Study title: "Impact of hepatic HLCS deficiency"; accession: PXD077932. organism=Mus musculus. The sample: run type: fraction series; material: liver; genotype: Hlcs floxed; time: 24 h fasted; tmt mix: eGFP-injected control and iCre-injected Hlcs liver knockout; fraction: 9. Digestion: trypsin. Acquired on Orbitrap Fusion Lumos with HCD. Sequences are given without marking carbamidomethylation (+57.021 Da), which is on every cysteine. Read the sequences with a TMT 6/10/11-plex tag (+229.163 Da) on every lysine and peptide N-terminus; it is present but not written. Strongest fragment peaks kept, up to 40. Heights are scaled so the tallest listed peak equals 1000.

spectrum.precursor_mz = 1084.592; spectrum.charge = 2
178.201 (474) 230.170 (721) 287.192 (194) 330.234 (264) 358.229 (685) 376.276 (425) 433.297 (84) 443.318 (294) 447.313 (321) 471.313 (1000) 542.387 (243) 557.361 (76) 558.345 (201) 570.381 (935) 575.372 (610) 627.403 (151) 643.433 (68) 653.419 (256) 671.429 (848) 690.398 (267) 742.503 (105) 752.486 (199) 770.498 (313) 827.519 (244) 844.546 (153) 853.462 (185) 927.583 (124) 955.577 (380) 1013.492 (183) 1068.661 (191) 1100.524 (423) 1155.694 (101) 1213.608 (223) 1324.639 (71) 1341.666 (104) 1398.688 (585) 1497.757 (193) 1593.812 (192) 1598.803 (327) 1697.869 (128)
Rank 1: GALVTVGQLSCYDQAK, confident
Theoretical neutral mass: 2167.1713 Da; Matched intensity: 93%; Protein: Mitochondrial dicarboxylate carrier (Slc25a10, Q9QZD8); Measured neutral mass: 2167.169 Da; Residues whose order the peaks leave open: none
Peak identities: 471.313 (b3), 570.381 (b4), 671.429 (b5), 230.170 (cleaved tag), 358.229 (b2), 575.372 (y3), 1398.688 (y10), 376.276 (y1), 1100.524 (y7), 955.577 (b8), 1598.803 (y12), 447.313 (y2), 770.498 (b6), 443.318 (a3), 690.398 (y4), 330.234 (a2), 653.419 (b5-H2O), 827.519 (b7), 542.387 (a4), 1213.608 (y8), 558.345 (y3-NH3), 752.486 (b6-H2O), 287.192 (b1), 1497.757 (y11), 1593.812 (b13), 1068.661 (b9), 853.462 (y5), 1013.492 (y6), 1697.869 (y13), 927.583 (a8), 742.503 (a6), 1341.666 (y9), 1155.694 (b10), 557.361 (y3-H2O), 1324.639 (y9-NH3), 643.433 (a5)